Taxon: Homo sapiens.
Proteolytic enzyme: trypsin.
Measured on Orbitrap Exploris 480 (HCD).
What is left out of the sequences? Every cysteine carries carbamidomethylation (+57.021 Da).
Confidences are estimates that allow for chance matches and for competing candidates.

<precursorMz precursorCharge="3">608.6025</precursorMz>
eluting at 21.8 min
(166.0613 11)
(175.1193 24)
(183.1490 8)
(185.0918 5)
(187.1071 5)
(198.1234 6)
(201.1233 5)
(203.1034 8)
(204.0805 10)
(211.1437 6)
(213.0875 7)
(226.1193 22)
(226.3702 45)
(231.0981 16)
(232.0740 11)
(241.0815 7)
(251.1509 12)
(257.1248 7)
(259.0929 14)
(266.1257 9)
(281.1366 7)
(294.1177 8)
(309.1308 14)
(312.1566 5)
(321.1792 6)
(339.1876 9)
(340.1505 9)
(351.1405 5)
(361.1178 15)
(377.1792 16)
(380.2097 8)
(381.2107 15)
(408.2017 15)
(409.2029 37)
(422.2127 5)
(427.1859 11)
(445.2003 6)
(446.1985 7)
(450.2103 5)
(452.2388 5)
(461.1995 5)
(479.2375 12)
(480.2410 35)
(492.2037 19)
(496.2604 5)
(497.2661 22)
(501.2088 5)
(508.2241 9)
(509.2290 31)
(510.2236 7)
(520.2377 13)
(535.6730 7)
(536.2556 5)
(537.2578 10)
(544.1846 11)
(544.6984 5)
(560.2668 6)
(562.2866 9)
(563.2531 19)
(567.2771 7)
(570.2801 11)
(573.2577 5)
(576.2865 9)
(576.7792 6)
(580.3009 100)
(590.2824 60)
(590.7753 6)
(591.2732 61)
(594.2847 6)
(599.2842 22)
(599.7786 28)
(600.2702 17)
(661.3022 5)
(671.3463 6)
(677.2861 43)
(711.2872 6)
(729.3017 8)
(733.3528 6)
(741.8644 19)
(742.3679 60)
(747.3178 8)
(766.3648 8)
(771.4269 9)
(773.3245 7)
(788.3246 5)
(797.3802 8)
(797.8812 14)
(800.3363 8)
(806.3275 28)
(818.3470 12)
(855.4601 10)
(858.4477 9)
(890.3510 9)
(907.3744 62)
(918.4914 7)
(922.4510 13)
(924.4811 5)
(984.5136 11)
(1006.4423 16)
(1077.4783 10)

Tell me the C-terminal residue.
Arginine, written R.

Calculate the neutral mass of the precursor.
Mass (neutral) 1822.786 Da, computed as (m/z − 1.00728) × 3.

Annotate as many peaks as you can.
y1 175.1193, y3 377.1792, y4 492.2037, y6 677.2861, y7 806.3275, y8 907.3744, y9 1006.4423, y10 1077.4783, b2 259.0929, b4 445.2003, b8 747.3178, b9 818.3470, y7-H2O 788.3246, y8-NH3 890.3510, b2-H2O 241.0815, b3-H2O 340.1505, b4-H2O 427.1859, b8-H2O 729.3017, b9-H2O 800.3363, a2 231.0981

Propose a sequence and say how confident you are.
EEVSGSSAAVTENADSDR (99%)